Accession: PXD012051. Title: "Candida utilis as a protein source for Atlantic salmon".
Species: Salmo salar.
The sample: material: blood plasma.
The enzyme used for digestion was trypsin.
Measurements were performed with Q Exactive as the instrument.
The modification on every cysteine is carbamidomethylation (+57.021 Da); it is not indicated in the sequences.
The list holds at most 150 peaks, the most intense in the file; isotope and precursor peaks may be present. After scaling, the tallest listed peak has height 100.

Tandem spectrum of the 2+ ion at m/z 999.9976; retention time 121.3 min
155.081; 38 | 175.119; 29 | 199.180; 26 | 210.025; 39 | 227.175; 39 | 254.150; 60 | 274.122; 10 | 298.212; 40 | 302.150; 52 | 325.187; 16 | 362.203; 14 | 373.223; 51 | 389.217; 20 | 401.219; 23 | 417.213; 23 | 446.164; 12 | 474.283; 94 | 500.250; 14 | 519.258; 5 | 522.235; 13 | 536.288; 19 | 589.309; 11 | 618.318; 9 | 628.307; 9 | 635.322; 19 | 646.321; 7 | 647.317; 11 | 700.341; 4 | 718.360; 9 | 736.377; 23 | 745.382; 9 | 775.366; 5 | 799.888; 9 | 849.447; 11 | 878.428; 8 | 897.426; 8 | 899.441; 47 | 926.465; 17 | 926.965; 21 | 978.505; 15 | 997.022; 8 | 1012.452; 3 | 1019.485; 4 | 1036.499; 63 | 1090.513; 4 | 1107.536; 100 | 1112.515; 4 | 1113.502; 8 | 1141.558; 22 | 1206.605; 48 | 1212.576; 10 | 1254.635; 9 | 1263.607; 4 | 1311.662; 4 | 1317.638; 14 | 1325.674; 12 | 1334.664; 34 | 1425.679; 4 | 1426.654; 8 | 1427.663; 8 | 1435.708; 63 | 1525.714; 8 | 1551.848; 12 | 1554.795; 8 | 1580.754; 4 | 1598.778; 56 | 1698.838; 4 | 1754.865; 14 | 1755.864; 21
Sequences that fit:
1. FPGVYTQVAHYFDWIR 0.99
Formula: C98H131N23O23; Calculated mass: 1997.9788 Da; Matched intensity: 66%; Bonds covered: 14 of 15; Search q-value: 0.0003; Protein: LOW QUALITY PROTEIN: complement factor I (cfi, A0ABM3EF61); Species: Salmo salar
Fragment ions: 155.081 (PG internal), 175.119 (y1), 254.150 (PGV internal), 302.150 (b3), 373.223 (a4), 401.219 (b4), 417.213 (PGVY internal), 474.283 (y3), 589.309 (y4), 646.321 (PGVYTQ internal), 647.317 (b6-H2O), 718.360 (y11 2+), 736.377 (y5), 799.888 (y12 2+), 899.441 (y6), 926.465 (y15 2+), 926.965 (y15 2+ iso1), 1036.499 (y7), 1090.513 (y8-NH3), 1107.536 (y8), 1206.605 (y9), 1263.607 (b11), 1317.638 (y10-NH3), 1334.664 (y10), 1435.708 (y11), 1525.714 (b13), 1580.754 (y12-H2O), 1598.778 (y12), 1754.865 (y14), 1755.864 (y14 iso1)